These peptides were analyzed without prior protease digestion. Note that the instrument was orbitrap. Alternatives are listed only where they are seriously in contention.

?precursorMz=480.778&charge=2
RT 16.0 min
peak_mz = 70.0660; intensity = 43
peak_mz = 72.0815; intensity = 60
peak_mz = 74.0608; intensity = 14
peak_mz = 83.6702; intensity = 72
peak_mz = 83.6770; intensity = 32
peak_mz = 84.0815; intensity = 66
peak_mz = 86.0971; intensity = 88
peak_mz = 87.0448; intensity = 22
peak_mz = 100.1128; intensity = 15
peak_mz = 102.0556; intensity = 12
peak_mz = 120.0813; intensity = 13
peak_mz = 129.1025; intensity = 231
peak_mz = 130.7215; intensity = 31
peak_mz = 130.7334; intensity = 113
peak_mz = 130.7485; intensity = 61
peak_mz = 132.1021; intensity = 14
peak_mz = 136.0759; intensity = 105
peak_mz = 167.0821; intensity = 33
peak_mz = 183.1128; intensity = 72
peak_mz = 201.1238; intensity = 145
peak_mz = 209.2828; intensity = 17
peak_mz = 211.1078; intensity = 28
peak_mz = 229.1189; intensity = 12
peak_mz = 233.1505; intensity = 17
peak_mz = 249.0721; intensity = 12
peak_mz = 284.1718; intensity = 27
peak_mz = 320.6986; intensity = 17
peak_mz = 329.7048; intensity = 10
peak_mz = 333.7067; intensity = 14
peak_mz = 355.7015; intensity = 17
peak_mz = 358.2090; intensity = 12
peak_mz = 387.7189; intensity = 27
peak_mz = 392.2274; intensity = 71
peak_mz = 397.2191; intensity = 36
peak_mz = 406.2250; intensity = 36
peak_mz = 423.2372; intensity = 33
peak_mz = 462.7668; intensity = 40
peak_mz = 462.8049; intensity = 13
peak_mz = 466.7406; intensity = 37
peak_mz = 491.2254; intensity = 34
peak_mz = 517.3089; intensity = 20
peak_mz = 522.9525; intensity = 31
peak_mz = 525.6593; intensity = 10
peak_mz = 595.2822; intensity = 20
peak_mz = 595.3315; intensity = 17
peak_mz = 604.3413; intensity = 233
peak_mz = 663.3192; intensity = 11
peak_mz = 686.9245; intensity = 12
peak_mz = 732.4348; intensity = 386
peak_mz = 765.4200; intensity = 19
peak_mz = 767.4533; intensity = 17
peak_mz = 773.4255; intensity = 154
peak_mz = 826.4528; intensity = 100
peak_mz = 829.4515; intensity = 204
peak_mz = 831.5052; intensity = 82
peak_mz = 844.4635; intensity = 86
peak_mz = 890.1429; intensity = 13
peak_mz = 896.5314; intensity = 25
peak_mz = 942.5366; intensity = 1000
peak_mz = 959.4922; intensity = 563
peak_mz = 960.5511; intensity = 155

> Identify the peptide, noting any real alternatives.
1. EVKSRQTL | 0.99

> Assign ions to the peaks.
{"V immonium": 72.0815, "T immonium": 74.0608, "K-NH3 immonium": 84.0815, "L/I immonium": 86.0971, "a1+": 102.0556, "y1+": 132.1021, "a2+": 201.1238, "b2-H2O+": 211.1078, "b2+": 229.1189, "y2+": 233.1505, "b6-H2O++": 355.7015, "y6-NH3++": 358.2090, "b7-H2O++": 406.2250, "y4+": 517.3089, "y5+": 604.3413, "y6+": 732.4348, "b7+": 829.4515, "y7+": 831.5052, "p+": 960.5511}

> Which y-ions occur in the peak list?
y1, y2, y4, y5, y6 and y7.

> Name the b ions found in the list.
b2 and b7.

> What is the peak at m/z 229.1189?
What appears at m/z 229.1189 is b2+, namely the first 2 residues (EV), charge 1+.

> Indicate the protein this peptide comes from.
Lymphocyte antigen 75 (LY75, O60449), residues 1094 to 1101.